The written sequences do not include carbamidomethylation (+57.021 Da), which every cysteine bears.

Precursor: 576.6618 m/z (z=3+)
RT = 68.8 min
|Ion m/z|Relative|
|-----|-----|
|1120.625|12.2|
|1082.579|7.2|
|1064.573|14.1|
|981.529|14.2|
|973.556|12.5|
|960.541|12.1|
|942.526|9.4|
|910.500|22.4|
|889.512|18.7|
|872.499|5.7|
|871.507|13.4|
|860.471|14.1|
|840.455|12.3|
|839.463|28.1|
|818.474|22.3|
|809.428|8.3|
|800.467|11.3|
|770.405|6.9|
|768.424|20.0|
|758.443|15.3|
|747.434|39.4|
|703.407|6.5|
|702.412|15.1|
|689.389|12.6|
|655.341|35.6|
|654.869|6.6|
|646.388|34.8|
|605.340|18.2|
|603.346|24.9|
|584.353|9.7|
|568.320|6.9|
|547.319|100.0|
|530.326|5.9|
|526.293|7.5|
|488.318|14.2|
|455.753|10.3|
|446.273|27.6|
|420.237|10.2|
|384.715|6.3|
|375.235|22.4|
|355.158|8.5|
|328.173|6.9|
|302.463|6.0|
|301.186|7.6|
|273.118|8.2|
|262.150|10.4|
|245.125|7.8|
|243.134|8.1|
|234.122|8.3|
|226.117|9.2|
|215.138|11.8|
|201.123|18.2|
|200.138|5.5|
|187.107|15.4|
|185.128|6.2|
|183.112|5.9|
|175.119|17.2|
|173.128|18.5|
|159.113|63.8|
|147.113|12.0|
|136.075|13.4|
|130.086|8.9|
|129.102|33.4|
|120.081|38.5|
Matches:
1) KATPQEIAAATVTALSR [0.99]
Mods: none; Formula: C74H130N22O25; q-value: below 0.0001; Protein match: Fructose-bisphosphate aldolase (100118253, A0A7M7Q3V4); Residues: 245-261; Precursor neutral mass: 1726.964 Da; Residues whose order the peaks leave open: K1-A2, P4-Q5
Explained peaks: 175.119 = y1 | 262.150 = y2 | 375.235 = y3 | 446.273 = y4 | 547.319 = y5 | 646.388 = y6 | 747.434 = y7 | 818.474 = y8 | 889.512 = y9 | 960.541 = y10 | 200.138 = b2 | 301.186 = b3 | 526.293 = b5 | 655.341 = b6 | 328.173 = b6++ | 768.424 = b7 | 384.715 = b7++ | 839.463 = b8 | 420.237 = b8++ | 910.500 = b9 | 455.753 = b9++ | 981.529 = b10 | 1082.579 = b11 | 245.125 = y2-NH3 | 800.467 = y8-H2O | 871.507 = y9-H2O | 942.526 = y10-H2O | 183.112 = b2-NH3 | 1064.573 = b11-H2O | 173.128 = int(TV-CO) | 185.128 = int(IA) | 201.123 = int(TV) | 215.138 = int(EI-CO) | 226.117 = int(PQ) | 243.134 = int(EI) | 355.158 = int(PQE)

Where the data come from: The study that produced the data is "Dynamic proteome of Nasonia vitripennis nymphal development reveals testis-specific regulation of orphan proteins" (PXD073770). The biological source of the sample is Nasonia vitripennis. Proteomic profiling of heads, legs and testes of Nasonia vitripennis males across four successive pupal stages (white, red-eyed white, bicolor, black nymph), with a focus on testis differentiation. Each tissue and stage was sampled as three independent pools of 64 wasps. Proteins were digested with trypsin. Source instrument: Q Exactive HF.